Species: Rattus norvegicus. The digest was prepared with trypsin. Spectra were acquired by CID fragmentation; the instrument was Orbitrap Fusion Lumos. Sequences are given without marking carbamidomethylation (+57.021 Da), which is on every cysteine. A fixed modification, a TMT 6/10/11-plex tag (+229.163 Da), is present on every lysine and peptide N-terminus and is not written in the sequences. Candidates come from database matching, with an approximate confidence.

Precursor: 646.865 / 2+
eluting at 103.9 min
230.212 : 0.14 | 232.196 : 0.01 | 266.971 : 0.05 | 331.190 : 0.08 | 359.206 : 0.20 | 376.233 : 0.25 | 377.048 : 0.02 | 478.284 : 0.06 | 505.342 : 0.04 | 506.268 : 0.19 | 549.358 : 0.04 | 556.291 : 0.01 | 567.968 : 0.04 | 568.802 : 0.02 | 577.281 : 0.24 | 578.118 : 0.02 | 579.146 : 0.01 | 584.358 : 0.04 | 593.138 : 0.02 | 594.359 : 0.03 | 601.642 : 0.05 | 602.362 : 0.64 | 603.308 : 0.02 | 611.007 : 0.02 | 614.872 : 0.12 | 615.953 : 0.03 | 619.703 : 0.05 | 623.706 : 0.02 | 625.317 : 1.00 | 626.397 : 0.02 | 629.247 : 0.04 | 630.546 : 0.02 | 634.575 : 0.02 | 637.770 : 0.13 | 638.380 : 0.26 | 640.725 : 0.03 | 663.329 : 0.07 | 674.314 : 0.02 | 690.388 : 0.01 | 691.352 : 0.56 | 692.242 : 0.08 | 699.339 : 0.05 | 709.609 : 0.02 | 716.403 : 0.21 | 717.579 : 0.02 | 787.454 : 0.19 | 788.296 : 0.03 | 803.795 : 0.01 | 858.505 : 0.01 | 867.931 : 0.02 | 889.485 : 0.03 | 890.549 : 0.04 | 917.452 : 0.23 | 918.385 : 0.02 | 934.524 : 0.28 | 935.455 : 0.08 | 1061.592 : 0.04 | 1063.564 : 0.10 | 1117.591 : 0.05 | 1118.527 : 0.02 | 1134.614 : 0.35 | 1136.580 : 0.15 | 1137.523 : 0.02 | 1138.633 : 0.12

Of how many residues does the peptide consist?
7 amino acid residues.

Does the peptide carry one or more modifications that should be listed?
No modification to report.

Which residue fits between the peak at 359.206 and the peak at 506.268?
Between the peaks lies a gap of 147.062, matching phenylalanine (F), for which the residue mass is 147.068.

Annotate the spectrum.
y3 +PEK at 602.362; y4 +N at 716.403; y5 +A at 787.454; y6 +F at 934.524; b1 +E at 359.206; b2 +F at 506.268; b4 +AN at 691.352; b6 +PE at 917.452; y3-H2O at 584.358; b4-NH3 at 674.314; a2 at 478.284

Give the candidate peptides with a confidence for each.
EFANPEK (prob. 99%)